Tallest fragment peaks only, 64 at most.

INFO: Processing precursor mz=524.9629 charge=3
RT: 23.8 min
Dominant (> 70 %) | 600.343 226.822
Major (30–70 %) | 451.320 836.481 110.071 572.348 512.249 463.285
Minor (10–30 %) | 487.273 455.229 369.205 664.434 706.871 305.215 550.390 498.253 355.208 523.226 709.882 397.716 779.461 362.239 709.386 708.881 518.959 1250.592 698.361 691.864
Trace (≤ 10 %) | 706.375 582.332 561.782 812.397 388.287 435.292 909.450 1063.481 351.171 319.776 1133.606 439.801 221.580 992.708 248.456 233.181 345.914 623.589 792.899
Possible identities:
  [TMTpro]-GTHHGDNVK[TMTpro], 99%
Modifications: a TMTpro tag on the N-terminus and a TMTpro tag on K9 | Calculated mass: 1571.8665 Da | Precursor mass error: +0.2 ppm | Stretches of unproven order: none
Labelled peaks: 600.343: b3 | 451.320: y1 | 836.481: y5 | 110.071: imm H | 572.348: a3 | 512.249: b7(2+) | 463.285: b2 | 487.273: y6(2+) | 455.229: b6(2+) | 369.205: b4(2+) | 664.434: y3 | 305.215: tag ion | 550.390: y2 | 397.716: b5(2+) | 779.461: y4 | 362.239: b1 | 518.959: precursor-H2O(3+) | 582.332: b3-H2O | 561.782: b8(2+) | 435.292: a2 | 909.450: b6

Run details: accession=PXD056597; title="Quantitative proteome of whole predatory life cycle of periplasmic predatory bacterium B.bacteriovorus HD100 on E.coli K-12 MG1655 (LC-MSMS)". Sample origin: Bdellovibrio bacteriovorus HD100. Sample conditions: strain: HD100 and K-12 MG1655; material: cell pellet; genotype: wild type; medium: Ca/HEPES buffer. The digestion used trypsin. Instrument: Orbitrap Fusion Lumos.